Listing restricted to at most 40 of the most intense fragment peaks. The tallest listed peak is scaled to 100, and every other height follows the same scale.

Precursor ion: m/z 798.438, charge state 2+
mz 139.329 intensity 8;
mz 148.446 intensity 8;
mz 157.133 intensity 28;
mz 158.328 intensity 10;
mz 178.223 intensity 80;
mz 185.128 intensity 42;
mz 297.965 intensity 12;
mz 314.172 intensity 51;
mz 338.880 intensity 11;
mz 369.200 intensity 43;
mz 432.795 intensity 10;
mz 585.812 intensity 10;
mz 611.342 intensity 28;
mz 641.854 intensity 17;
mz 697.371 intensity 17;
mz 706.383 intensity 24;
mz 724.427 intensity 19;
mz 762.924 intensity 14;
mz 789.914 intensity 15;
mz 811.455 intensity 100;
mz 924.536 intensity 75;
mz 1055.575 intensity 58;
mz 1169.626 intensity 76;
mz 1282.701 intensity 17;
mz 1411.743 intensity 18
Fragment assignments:
369.200	y_3+ +GHR
611.342	y_4+ +K[GG]
724.427	y_5+ +L
811.455	y_6+ +S
924.536	y_7+ +L
1055.575	y_8+ +M
1169.626	y_9+ +N
1282.701	y_10+ +L
641.854	y_10++
1411.743	y_11+ +E
706.383	y_11++
762.924	y_12++ +L
185.128	b_2+ +AL
314.172	b_3+ +E
697.371	y_11-H2O++
157.133	a_2+
789.914	parent-NH3++
Top candidate: ALELNMLSLK[GG]GHR
Estimated probability: 0.99
Other possibilities: nothing close
Intensity explained: 81%
Protein: Phosphoserine aminotransferase (PSAT1, Q9Y617)
Residues: 324-336
Taxon: Homo sapiens

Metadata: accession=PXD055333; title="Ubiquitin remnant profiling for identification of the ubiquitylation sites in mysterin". Species: Homo sapiens. Experimental condition: strain: HEK293T; material: cells; genotype: mysterin ATPase mutant (K2426A/K2775A) overexpression; extract: K-ε-GG ubiquitin remnant peptide enrichment. The protein sample was treated with trypsin for digestion. Tandem mass spectra were obtained on Orbitrap Fusion Lumos by means of HCD fragmentation.